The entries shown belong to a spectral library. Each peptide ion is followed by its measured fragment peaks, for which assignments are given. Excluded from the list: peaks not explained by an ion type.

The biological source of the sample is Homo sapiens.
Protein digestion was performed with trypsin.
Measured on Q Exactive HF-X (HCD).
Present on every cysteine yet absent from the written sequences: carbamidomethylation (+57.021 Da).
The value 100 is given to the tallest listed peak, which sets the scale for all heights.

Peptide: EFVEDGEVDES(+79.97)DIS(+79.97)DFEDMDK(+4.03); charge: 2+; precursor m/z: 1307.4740
229.119/34.4 "VE internal"
249.124/60.9 "a2"
266.167/28.0 "y2"
277.119/100.0 "b2"
302.099/27.9 "EDG internal"
344.146/35.2 "VED internal"
358.176/53.2 "b3-H2O"
376.186/36.5 "b3"
397.205/26.7 "y3"
431.143/26.0 "EDGE internal"
512.236/57.7 "y4"
641.274/40.7 "y5"
659.267/28.6 "b6-H2O"
788.337/75.6 "y6"
806.323/24.8 "b7"
903.374/25.4 "y7"
972.399/55.3 "y8-H3PO4"
1070.372/31.8 "y8"
1085.478/47.6 "y9-H3PO4"
1200.499/28.8 "y10-H3PO4"
1611.566/57.3 "y13-H3PO4"
1710.641/39.0 "y14-H3PO4"
Match probability: 99%

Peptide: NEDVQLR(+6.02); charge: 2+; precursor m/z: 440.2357
216.098/35.2 "a2"
226.082/13.1 "b2-H2O"
244.093/11.5 "b2"
277.198/7.8 "y2-NH3"
294.223/27.7 "y2"
310.181/9.9 "y5-NH3++"
405.256/11.8 "y3-NH3"
422.282/48.2 "y3"
521.350/61.1 "y4"
636.378/100.0 "y5"
765.418/18.3 "y6"
Match probability: 99%

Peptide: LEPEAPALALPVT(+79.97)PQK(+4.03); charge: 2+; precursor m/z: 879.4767
215.140/14.3 "a2"
227.103/62.1 "EP internal"
243.134/13.2 "b2"
282.182/8.9 "PAL internal"
298.140/100.0 "PEA internal"
353.220/15.9 "APAL internal"
376.250/20.1 "y3"
459.288/13.2 "y4-H3PO4"
466.231/8.5 "PEAPA internal"
466.305/13.7 "PALAL internal"
540.269/15.6 "b5"
560.857/7.8 "y11-H3PO4++"
579.315/9.9 "PEAPAL internal"
609.847/8.5 "y11++"
655.408/33.5 "y6-H3PO4"
709.424/12.2 "y14-H3PO4++"
753.386/62.1 "y6"
758.412/15.0 "y14++"
768.497/11.1 "y7-H3PO4"
839.530/13.0 "y8-H3PO4"
866.471/19.8 "y7"
937.509/27.9 "y8"
952.622/6.2 "y9-H3PO4"
1050.594/13.2 "y9"
1120.706/49.0 "y11-H3PO4"
1218.682/72.6 "y11"
1289.715/10.6 "y12"
Match probability: 99%

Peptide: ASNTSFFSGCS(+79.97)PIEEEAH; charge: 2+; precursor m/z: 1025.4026
216.098/31.0 "NT internal"
227.117/32.4 "y2"
356.155/39.5 "y3"
374.168/22.6 "b4"
443.191/35.3 "b5-H2O"
467.191/16.1 "y4-H2O"
485.201/38.0 "y4"
590.256/35.7 "b6-H2O"
596.232/16.9 "y5-H2O"
614.241/42.2 "y5"
737.330/21.1 "b7-H2O"
738.317/19.9 "b7-NH3"
824.377/100.0 "y7"
893.400/26.8 "y8-H3PO4"
1110.460/27.1 "y10-H3PO4"
1197.485/60.0 "y11-H3PO4"
1208.435/46.4 "y10"
1295.467/60.3 "y11"
1344.559/51.0 "y12-H3PO4"
1442.522/36.4 "y12"
1491.627/21.2 "y13-H3PO4"
1589.581/18.9 "y13"
1676.640/16.9 "y14"
Match probability: 99%

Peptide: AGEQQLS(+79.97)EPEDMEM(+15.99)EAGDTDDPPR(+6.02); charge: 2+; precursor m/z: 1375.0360
257.125/4.3 "QQ internal"
258.108/5.1 "b3"
278.192/3.2 "y2"
357.234/4.0 "y3-H2O"
368.156/2.8 "b4-H2O"
375.245/100.0 "y3"
386.168/6.4 "b4"
490.273/6.8 "y4"
514.228/7.1 "b5"
627.316/4.9 "b6"
696.334/3.0 "b7-H3PO4"
706.347/9.0 "y6"
825.375/17.8 "b8-H3PO4"
878.400/12.6 "y8"
949.440/9.5 "y9"
1051.471/3.2 "b10-H3PO4"
1078.477/5.7 "y10"
1161.512/2.8 "y11-CH4SO"
1166.491/2.9 "b11-H3PO4"
1225.508/5.6 "y11"
1326.047/4.5 "precursor-H3PO4++"
1354.569/4.8 "y12"
1485.597/5.7 "y13"
1600.642/5.1 "y14"
1762.724/9.3 "y16-CH4SO"
1826.731/22.7 "y16"
2024.803/4.4 "y18-H3PO4"
2137.889/5.1 "y19-H3PO4"
Match probability: 99%